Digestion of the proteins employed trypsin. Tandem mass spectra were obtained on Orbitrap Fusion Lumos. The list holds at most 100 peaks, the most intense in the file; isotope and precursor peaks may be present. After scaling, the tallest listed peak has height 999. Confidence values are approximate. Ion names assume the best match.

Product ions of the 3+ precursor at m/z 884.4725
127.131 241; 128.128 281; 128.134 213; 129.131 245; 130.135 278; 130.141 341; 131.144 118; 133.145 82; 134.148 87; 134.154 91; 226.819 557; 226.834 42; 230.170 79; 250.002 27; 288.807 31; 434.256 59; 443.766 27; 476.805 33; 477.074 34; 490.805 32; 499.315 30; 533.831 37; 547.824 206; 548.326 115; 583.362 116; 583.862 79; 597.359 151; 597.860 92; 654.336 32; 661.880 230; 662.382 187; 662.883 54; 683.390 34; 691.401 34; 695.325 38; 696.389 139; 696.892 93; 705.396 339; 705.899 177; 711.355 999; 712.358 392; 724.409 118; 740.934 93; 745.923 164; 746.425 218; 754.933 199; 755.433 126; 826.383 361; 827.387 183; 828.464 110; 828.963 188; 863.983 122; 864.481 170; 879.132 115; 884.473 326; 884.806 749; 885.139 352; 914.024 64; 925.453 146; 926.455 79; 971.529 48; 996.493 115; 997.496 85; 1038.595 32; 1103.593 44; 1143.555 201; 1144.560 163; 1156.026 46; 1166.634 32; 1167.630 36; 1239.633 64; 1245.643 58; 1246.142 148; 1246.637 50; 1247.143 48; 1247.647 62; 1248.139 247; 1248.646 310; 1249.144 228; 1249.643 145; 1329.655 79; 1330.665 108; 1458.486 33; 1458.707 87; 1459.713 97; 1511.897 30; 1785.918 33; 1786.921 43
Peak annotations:
* 654.336 = y(6)+
* 711.355 = y(7)+ +G
* 826.383 = y(8)+ +N[Deamidated]
* 925.453 = y(9)+ +V
* 996.493 = y(10)+ +A
* 1143.555 = y(11)+ +F
* 1329.655 = y(13)+ +SV
* 1458.707 = y(14)+ +E
* 434.256 = b(1)+ +[TMTpro]-E
* 490.805 = b(3)++ +K[TMTpro]N
* 547.824 = b(4)++ +N
* 597.359 = b(5)++ +V
* 661.880 = b(6)++ +E
* 705.396 = b(7)++ +S
* 754.933 = b(8)++ +V
* 828.464 = b(9)++ +F
* 863.983 = b(10)++ +A
* 696.389 = b(7)-H2O++
* 745.923 = b(8)-H2O++
* 884.473 = precursor+++
* 127.131 = reporter ion
* 128.128 = reporter ion
* 128.134 = reporter ion
* 129.131 = reporter ion
* 130.135 = reporter ion
* 130.141 = reporter ion
* 131.144 = reporter ion
* 133.145 = reporter ion
* 134.148 = reporter ion
* 134.154 = reporter ion
* 548.326 = b(4)++ isotope
* 597.860 = b(5)++ isotope
* 662.382 = b(6)++ isotope
* 662.883 = b(6)++ 2nd isotope
* 696.892 = b(7)-H2O++ isotope
* 705.899 = b(7)++ isotope
* 712.358 = y(7)+ isotope
* 746.425 = b(8)-H2O++ isotope
* 755.433 = b(8)++ isotope
* 827.387 = y(8)+ isotope
* 828.963 = b(9)++ isotope
* 864.481 = b(10)++ isotope
* 884.806 = precursor+++ isotope
* 885.139 = precursor+++ 2nd isotope
* 926.455 = y(9)+ isotope
* 997.496 = y(10)+ isotope
* 1144.560 = y(11)+ isotope
* 1330.665 = y(13)+ isotope
* 1459.713 = y(14)+ isotope
Plausible peptides:
#1 [TMTpro]-EK[TMTpro]NNVESVFAVN[Deamidated]GFGFAGR, high
Calculated monoisotopic mass: 2650.4000 Da
Precursor mass error: -1.6 ppm
Share of listed intensity explained: 74%
Bonds covered: 12 of 18
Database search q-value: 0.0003
Neutral mass: 2650.396 Da